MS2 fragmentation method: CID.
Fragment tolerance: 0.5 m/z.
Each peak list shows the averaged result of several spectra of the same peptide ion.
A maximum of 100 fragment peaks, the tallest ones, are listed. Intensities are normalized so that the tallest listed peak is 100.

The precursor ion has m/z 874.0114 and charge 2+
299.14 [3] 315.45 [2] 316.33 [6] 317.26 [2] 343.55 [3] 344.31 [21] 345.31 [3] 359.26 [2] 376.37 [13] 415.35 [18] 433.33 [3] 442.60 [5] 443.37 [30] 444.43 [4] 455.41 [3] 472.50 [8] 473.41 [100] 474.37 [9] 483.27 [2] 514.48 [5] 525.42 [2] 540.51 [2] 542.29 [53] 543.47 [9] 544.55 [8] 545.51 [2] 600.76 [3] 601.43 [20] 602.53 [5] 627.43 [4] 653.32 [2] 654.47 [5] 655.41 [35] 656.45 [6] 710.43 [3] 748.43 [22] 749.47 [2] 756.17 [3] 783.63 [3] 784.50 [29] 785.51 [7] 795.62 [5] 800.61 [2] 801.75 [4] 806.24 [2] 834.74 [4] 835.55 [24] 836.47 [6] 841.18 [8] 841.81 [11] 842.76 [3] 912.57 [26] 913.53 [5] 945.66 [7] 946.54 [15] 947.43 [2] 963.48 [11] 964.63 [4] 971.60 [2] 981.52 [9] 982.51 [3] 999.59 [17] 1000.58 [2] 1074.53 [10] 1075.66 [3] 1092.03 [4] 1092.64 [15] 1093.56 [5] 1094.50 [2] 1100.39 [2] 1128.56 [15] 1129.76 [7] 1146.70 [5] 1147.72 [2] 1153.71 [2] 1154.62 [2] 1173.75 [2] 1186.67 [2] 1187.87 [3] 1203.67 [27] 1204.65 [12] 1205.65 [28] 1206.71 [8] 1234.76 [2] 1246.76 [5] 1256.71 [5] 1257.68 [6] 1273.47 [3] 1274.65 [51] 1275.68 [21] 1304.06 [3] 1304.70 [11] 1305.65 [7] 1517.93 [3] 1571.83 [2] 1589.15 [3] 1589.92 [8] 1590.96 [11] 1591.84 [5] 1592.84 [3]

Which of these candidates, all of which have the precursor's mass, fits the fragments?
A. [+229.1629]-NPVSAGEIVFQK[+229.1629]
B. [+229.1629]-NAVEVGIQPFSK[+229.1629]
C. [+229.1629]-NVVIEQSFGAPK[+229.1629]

Option C. The b and y ion matches total 5 for A, 7 for B and 21 for C.

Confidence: 0.99
Ion assignments:
* 316.33 = a1
* 344.31 = b1
* 359.26 = y1-NH3
* 376.37 = y1
* 415.35 = a2
* 443.37 = b2
* 444.43 = b2+i
* 455.41 = y2-H2O
* 473.41 = y2
* 474.37 = y2+i
* 514.48 = a3
* 525.42 = b3-NH3
* 542.29 = b3
* 543.47 = b3+i
* 601.43 = y4
* 602.53 = y4+i
* 627.43 = a4
* 655.41 = b4
* 656.45 = b4+i
* 748.43 = y5
* 749.47 = y5+i
* 784.50 = b5
* 785.51 = b5+i
* 835.55 = y6
* 836.47 = y6+i
* 912.57 = b6
* 913.53 = b6+i
* 946.54 = y7-NH3
* 947.43 = y7-NH3+i
* 963.48 = y7
* 964.63 = y7+i
* 981.52 = b7-H2O
* 999.59 = b7
* 1000.58 = b7+i
* 1074.53 = y8-H2O
* 1092.64 = y8
* 1093.56 = y8+i
* 1128.56 = b8-H2O
* 1146.70 = b8
* 1147.72 = b8+i
* 1186.67 = b9-NH3
* 1203.67 = b9
* 1204.65 = b9+i
* 1205.65 = y9
* 1206.71 = y9+i
* 1246.76 = a10
* 1256.71 = b10-H2O
* 1257.68 = b10-NH3
* 1274.65 = b10
* 1275.68 = b10+i
* 1304.70 = y10
* 1305.65 = y10+i